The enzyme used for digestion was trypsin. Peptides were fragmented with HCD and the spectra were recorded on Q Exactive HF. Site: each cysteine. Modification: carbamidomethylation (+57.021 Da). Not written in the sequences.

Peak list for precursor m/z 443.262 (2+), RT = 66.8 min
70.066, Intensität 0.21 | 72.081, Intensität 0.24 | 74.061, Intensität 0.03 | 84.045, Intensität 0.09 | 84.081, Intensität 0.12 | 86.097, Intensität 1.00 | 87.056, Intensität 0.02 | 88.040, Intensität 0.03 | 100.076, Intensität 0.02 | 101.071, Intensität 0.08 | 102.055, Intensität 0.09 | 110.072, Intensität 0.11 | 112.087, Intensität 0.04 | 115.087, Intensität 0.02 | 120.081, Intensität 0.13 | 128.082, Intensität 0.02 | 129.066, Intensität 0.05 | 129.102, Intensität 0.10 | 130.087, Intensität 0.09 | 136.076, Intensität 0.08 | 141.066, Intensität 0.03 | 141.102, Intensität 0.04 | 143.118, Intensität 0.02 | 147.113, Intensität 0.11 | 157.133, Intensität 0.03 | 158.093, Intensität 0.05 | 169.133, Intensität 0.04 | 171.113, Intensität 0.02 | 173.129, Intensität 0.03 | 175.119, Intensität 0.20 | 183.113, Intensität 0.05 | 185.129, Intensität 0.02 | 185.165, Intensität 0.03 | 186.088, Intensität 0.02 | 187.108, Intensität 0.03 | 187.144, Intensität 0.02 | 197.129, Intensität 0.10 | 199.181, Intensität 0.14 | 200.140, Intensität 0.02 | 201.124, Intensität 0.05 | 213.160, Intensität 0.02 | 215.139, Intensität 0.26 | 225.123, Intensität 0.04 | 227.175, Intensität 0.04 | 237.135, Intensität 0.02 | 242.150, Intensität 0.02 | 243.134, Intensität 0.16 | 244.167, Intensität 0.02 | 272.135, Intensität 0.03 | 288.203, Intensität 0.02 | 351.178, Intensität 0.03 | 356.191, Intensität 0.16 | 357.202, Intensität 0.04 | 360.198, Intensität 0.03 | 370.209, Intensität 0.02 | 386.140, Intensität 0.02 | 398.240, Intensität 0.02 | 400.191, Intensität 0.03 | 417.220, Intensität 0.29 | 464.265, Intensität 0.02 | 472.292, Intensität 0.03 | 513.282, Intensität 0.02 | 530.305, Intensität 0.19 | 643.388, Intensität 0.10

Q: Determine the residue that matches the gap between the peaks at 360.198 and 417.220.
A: They sit 57.022 apart, and that matches glycine (G) (residue mass 57.021).

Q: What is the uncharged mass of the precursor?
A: 884.509 Da. Working: subtract the proton mass 1.00728 from the m/z, then multiply by 2.

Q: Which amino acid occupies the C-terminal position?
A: Arginine, R.

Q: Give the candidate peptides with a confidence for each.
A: ELLLGANR
P(correct): 99%
Other contenders: none

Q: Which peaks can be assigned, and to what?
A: imm E-H2O (84.045); imm L/I (86.097); imm N (87.056); internal-GA-CO (101.071); a_1 (102.055); imm R-NH3 (112.087); internal-GA (129.066); internal-LG-CO (143.118); y_1-NH3 (158.093); internal-LG (171.113); y_1 (175.119); internal-AN (186.088); internal-LL-CO (199.181); a_2 (215.139); b_2-H2O (225.123); internal-LL (227.175); internal-LGA (242.150); b_2 (243.134); y_2-NH3 (272.135); internal-LGAN (356.191); y_3 (360.198); y_4-NH3 (400.191); y_4 (417.220); y_5-NH3 (513.282); y_5 (530.305); y_6 (643.388)

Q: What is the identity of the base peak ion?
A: The ion observed at m/z 86.097 is imm L/I. It represents the immonium ion of leucine or isoleucine.

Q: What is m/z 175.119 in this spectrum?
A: At m/z 175.119 the ion is y_1, which denotes the last residue (R), charge 1+.

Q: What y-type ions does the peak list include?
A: y1, y3, y4, y5 and y6.

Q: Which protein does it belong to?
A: Alpha-mannosidase (aman-1, Q20829, Caenorhabditis elegans), residues 914 to 921.